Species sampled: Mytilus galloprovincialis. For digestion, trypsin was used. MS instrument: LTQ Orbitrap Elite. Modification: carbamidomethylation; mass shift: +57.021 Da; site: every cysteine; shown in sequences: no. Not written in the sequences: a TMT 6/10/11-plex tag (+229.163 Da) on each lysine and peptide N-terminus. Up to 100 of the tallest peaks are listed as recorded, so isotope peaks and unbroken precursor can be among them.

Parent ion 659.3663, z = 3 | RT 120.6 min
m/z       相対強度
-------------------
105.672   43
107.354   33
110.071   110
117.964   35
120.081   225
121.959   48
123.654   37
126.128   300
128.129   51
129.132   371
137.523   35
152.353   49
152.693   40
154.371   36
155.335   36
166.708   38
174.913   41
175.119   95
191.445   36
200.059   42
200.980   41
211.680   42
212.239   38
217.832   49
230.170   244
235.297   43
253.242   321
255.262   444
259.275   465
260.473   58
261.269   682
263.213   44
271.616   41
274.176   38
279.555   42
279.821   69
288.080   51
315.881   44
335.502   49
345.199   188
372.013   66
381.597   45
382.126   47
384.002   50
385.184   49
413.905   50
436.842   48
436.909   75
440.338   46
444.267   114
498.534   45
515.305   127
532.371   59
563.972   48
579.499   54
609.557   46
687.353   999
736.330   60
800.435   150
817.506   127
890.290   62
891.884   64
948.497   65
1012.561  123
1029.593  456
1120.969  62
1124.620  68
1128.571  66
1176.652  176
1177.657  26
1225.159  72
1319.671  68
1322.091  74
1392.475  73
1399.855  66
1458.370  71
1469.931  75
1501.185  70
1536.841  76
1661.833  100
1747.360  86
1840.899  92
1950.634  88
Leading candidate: DVAGDIFPDGEVKR
Confidence: 99%
Modified residues: only the fixed ones; Calculated monoisotopic mass: 1975.0780 Da; Mass error: -0.5 ppm; Precursor neutral mass: 1975.077 Da
Peak assignments:
* 687.353 = b5
* 1029.593 = y7
* 129.132 = reporter ion
* 126.128 = reporter ion
* 230.170 = whole tag
* 120.081 = F immonium
* 345.199 = b1
* 1176.652 = y8
* 800.435 = b6
* 515.305 = b3
* 817.506 = y5
* 1012.561 = y7-17
* 444.267 = b2
* 175.119 = y1
* 532.371 = y2
* 128.129 = reporter ion
* 1177.657 = y8 isotope